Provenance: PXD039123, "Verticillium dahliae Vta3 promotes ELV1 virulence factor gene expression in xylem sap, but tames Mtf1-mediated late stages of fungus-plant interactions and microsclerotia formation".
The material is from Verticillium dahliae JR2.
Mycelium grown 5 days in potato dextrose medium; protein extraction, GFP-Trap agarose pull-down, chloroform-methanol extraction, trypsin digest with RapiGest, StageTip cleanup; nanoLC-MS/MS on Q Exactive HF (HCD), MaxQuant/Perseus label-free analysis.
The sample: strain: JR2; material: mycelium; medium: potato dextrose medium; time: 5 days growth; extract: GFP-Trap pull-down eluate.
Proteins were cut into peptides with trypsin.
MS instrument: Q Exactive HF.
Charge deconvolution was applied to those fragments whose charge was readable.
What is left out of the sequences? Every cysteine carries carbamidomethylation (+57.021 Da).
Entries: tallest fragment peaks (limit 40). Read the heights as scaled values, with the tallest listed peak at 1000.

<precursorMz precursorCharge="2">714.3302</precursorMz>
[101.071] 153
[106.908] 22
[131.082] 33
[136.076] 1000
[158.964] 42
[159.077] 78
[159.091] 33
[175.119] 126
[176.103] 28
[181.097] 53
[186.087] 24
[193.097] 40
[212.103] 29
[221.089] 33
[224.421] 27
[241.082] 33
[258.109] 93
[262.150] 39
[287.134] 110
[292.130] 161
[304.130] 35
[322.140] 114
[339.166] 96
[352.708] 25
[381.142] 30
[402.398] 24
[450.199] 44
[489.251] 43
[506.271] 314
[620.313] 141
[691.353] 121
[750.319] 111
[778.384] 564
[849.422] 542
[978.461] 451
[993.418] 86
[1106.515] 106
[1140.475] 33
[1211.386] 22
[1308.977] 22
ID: TGYQEASANPFSR, 99%
Modifications: none
Formula: C61H90N18O22
Precursor error: -1.3 ppm
Share of listed intensity explained: 83%
Backbone bonds with an ion: 10 of 12
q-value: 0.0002
From protein: Large ribosomal subunit protein mL59 domain-containing protein (BJF96_g4734, A0A2J8F0F5)
Protein positions: 42-54
Organism: Verticillium dahliae
Observed mass: 1426.646 Da
Order not fixed by the main ion series: T1-G2, P10-F11
Fragment matches:
[101.071] 153 = imm. Q
[106.908] 22 = none
[131.082] 33 = a(2)+
[136.076] 1000 = imm. Y
[158.964] 42 = none
[159.077] 78 = b(2)+
[159.091] 33 = none
[175.119] 126 = y(1)+
[176.103] 28 = none
[181.097] 53 = none
[186.087] 24 = internal AN
[193.097] 40 = none
[212.103] 29 = internal NP
[221.089] 33 = none
[224.421] 27 = none
[241.082] 33 = none
[258.109] 93 = internal QE
[262.150] 39 = y(2)+
[287.134] 110 = none
[292.130] 161 = internal YQ
[304.130] 35 = b(3)-H2O+
[322.140] 114 = b(3)+
[339.166] 96 = none
[352.708] 25 = none
[381.142] 30 = none
[402.398] 24 = none
[450.199] 44 = b(4)+
[489.251] 43 = y(4)-NH3+
[506.271] 314 = y(4)+
[620.313] 141 = y(5)+
[691.353] 121 = y(6)+
[750.319] 111 = none
[778.384] 564 = y(7)+
[849.422] 542 = y(8)+
[978.461] 451 = y(9)+
[993.418] 86 = none
[1106.515] 106 = y(10)+
[1140.475] 33 = none
[1211.386] 22 = none
[1308.977] 22 = none